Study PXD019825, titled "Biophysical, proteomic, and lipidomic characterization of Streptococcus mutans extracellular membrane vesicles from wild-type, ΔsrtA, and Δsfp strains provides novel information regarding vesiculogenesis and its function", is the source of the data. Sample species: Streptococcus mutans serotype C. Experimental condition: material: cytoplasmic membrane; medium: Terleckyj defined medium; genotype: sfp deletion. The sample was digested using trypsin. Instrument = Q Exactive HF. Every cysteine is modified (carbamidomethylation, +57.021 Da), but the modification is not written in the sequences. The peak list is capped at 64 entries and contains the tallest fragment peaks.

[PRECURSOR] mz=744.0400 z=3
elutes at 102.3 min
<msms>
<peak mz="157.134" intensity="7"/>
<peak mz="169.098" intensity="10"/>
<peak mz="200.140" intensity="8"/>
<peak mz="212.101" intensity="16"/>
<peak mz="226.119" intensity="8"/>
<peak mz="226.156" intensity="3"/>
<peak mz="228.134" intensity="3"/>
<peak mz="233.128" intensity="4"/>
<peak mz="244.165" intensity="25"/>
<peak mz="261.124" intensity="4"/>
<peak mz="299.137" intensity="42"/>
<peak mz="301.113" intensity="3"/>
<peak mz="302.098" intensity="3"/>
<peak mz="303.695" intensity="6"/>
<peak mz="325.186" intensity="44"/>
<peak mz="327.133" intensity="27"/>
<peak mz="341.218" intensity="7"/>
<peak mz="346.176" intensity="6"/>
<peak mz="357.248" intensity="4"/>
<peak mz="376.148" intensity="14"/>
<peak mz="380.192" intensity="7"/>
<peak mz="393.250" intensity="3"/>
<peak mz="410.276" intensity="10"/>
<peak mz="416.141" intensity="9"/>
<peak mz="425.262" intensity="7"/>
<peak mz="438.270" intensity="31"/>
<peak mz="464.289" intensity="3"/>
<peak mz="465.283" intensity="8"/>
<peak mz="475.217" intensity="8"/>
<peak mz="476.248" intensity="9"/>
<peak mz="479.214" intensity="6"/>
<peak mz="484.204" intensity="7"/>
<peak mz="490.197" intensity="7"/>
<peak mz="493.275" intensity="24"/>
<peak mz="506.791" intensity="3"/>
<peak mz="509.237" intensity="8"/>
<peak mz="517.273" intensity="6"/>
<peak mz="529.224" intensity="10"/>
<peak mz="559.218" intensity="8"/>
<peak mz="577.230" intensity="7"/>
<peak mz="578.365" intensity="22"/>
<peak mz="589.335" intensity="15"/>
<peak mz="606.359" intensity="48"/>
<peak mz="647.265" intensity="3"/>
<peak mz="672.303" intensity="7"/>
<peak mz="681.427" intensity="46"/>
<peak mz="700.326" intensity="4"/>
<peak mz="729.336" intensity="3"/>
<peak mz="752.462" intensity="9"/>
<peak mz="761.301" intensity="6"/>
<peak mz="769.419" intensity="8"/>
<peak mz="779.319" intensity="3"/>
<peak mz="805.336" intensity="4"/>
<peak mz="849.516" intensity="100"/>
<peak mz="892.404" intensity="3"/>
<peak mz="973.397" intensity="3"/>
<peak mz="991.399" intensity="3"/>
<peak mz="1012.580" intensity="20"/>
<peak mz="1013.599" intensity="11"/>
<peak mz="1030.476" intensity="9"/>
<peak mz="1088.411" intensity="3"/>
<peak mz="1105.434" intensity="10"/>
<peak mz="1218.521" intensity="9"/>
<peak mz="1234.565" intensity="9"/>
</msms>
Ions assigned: 244.165 is y2 +PK | 357.248 is y3 +L | 681.427 is y6 +PNL | 341.218 is y6++ | 752.462 is y7 +A | 849.516 is y8 +P | 425.262 is y8++ | 1012.580 is y9 +Y | 506.791 is y9++ | 327.133 is b2 +YY | 490.197 is b3 +Y | 577.230 is b4 +S | 805.336 is b6 +ID | 991.399 is b8 +GE | 1105.434 is b9 +N | 1218.521 is b10 +I | 226.156 is y2-H2O | 559.218 is b4-H2O | 672.303 is b5-H2O | 973.397 is b8-H2O | 1088.411 is b9-NH3 | 299.137 is a2 | 169.098 is int PA | 200.140 is int NI-CO | 212.101 is int PN | 228.134 is int NI | 233.128 is int YP-CO | 261.124 is int YP | 301.113 is int GEN | 302.098 is int DGE | 325.186 is int PNL | 380.192 is int PAPN | 416.141 is int DGEN | 438.270 is int PNLL | 479.214 is int YSID | 493.275 is int PAPNL | 606.359 is int PAPNLL
Best hit: YYYSIDGENIYPAPNLLPK 0.99
Mods: none; Molecular formula: C106H152N22O31; Monoisotopic mass: 2229.0994 Da; Error: -0.5 ppm; Intensity explained: 73%; Bond coverage: 12 of 18; Species: Streptococcus mutans; Neutral mass: 2229.098 Da; Residues the ladder does not order: I5-D6, G7-E8, P14-L16, P18-K19